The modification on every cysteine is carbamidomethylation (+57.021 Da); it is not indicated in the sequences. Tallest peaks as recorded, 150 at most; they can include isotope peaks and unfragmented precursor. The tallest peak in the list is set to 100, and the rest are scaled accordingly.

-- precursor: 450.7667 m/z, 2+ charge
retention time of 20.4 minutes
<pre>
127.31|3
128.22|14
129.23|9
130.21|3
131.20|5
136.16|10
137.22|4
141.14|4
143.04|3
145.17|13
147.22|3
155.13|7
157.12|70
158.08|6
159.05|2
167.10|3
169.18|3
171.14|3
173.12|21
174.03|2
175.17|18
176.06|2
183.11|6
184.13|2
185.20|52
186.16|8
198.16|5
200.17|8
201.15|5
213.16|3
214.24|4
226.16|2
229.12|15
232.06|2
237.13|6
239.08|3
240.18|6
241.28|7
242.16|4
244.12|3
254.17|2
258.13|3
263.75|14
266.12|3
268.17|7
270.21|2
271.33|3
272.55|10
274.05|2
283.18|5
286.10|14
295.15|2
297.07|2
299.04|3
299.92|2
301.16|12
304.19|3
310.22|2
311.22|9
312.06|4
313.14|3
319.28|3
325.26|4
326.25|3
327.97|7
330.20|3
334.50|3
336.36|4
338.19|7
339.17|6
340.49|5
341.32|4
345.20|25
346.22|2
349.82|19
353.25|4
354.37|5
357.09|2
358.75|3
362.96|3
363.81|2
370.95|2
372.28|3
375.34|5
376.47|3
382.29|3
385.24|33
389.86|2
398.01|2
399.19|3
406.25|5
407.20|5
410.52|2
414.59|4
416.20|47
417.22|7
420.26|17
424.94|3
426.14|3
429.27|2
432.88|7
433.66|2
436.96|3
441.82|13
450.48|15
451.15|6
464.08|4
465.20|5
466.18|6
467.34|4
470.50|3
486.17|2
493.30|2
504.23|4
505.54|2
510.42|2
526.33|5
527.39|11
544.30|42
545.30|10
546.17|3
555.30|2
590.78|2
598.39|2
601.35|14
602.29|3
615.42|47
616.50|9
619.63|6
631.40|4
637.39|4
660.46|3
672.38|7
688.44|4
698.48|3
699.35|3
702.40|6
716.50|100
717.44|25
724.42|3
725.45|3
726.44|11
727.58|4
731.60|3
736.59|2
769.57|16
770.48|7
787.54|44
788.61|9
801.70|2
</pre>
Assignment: IATAQAGIR [very high, 99%]
Formula: C38H69N13O12
Calculated mass: 899.5189 Da
Precursor mass error: -0.0 ppm
Share of listed intensity explained: 47%
Protein match: Arginine biosynthesis bifunctional protein ArgJ (argJ, A0AAX3WFL6)
Organism: Methylorubrum extorquens
Precursor neutral mass: 899.519 Da
Assignments: a2 157.12 | y1 175.17 | b2 185.20 | b3 286.10 | y3 345.20 | y4 416.20 | y4 M+1 417.22 | parent-H2O^2+ 441.82 | y5-NH3 527.39 | y5 544.30 | y5 M+1 545.30 | y6 615.42 | y6 M+1 616.50 | y7 716.50 | y7 M+1 717.44 | b8 726.44 | b8 M+1 727.58 | y8-H2O 769.57 | y8 787.54 | y8 M+1 788.61

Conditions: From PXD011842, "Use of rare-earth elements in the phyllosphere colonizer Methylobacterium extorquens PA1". Sample species: Methylorubrum extorquens PA1. Experimental condition: strain: PA1; material: bacterial cells. Cleavage enzyme: trypsin. Acquisition details: instrument Orbitrap Fusion, fragmentation HCD. MS2 resolution: low (0.5 m/z tolerance).